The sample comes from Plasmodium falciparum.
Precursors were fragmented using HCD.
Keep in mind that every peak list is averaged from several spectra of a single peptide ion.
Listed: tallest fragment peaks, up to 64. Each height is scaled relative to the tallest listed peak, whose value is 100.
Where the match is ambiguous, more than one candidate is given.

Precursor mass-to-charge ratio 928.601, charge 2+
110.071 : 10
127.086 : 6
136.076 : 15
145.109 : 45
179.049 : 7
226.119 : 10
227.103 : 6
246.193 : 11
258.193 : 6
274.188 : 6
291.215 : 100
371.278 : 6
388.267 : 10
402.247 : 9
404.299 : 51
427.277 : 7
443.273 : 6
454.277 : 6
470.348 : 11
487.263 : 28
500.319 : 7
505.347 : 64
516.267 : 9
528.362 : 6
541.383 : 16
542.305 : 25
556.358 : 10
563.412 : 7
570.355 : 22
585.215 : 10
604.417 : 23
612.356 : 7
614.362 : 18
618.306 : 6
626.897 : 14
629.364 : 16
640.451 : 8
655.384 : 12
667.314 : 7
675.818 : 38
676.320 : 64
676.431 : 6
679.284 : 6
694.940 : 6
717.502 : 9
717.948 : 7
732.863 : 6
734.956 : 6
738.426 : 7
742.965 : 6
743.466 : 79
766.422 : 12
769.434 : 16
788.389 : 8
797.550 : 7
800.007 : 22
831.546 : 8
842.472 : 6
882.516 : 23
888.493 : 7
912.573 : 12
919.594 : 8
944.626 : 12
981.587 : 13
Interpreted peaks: [(291.215, "y1 +K[iTRAQ4plex]"), (404.299, "y2 +L"), (505.347, "y3 +T"), (604.417, "y4 +V"), (717.502, "y5 +L"), (831.546, "y6 +N"), (944.626, "y7 +L"), (694.940, "y10^2 +GK[iTRAQ4plex]D"), (743.466, "y11^2 +P"), (800.007, "y12^2 +L"), (258.193, "b1 +[iTRAQ4plex]-I"), (371.278, "b2 +L"), (797.550, "b5 +PGK[iTRAQ4plex]"), (912.573, "b6 +D"), (570.355, "b8^2 +LN"), (626.897, "b9^2 +L"), (676.431, "b10^2 +V"), (274.188, "y1-17"), (734.956, "y11-17^2"), (717.948, "b11-18^2"), (919.594, "prec-18^2"), (427.277, "int(PGK[iTRAQ4plex])"), (542.305, "int(PGK[iTRAQ4plex]D)"), (655.384, "int(PGK[iTRAQ4plex]DL)"), (769.434, "int(PGK[iTRAQ4plex]DLN)"), (145.109, "whole tag")]
Proposed peptide: [iTRAQ4plex]-ILPGK[iTRAQ4plex]DLNLVTLK[iTRAQ4plex]
ID confidence: 0.99
Modified residues: an iTRAQ 4-plex tag on the N-terminus, an iTRAQ 4-plex tag on K5 and an iTRAQ 4-plex tag on K13
Molecular formula: C78[13C]9H154N19[15N]3O21
Bond coverage: 11 of 12
Order not shown by the fragments: G4-K5